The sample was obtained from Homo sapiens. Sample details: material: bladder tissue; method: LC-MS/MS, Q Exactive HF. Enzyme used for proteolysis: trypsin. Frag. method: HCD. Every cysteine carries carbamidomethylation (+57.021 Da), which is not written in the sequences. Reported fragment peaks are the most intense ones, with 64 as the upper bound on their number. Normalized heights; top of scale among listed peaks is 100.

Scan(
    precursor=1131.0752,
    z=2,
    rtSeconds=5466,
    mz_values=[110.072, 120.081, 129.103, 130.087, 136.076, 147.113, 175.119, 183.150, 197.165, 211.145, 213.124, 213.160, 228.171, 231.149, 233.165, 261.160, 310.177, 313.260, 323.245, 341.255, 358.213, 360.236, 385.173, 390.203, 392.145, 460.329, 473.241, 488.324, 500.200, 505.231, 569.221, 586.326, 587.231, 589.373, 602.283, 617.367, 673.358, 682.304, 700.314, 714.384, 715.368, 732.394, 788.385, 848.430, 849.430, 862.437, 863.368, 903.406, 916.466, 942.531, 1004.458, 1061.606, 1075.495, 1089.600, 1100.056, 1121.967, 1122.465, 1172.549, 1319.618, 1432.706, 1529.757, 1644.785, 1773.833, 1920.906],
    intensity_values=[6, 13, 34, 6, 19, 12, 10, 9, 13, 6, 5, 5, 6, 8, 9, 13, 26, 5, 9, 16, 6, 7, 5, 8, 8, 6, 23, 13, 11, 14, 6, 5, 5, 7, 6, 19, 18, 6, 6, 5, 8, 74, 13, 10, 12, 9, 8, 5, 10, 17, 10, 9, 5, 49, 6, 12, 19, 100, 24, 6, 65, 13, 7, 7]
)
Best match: KVLFEDPLFPATDDSLYYK [99%]
Modifications: none
Calculated monoisotopic mass: 2260.1304 Da
Mass error: +2.4 ppm
Protein's organism: Homo sapiens
Measured neutral mass: 2260.136 Da
Residues whose order the peaks leave open: K1-V2
Interpreted peaks: 120.081 (immonium F), 129.103 (y1-H2O), 130.087 (y1-NH3), 136.076 (immonium Y), 147.113 (y1), 211.145 (b2-NH3), 213.160 (int. VL), 228.171 (b2), 233.165 (int. LF-CO), 261.160 (int. LF), 310.177 (y2), 313.260 (a3), 323.245 (b3-H2O), 341.255 (b3), 358.213 (int. PLF), 385.173 (int. PATD), 390.203 (int. LFE), 392.145 (int. FED), 460.329 (a4), 473.241 (y3), 488.324 (b4), 500.200 (int. PATDD), 505.231 (int. LFED), 586.326 (y4), 587.231 (int. PATDDS), 589.373 (a5), 617.367 (b5), 673.358 (y5), 714.384 (b6-H2O), 715.368 (b6-NH3), 732.394 (b6), 788.385 (y6), 903.406 (y7), 942.531 (b8), 1004.458 (y8), 1061.606 (a9), 1075.495 (y9), 1089.600 (b9), 1172.549 (y10), 1319.618 (y11), 1432.706 (y12), 1529.757 (y13), 1644.785 (y14), 1773.833 (y15), 1920.906 (y16)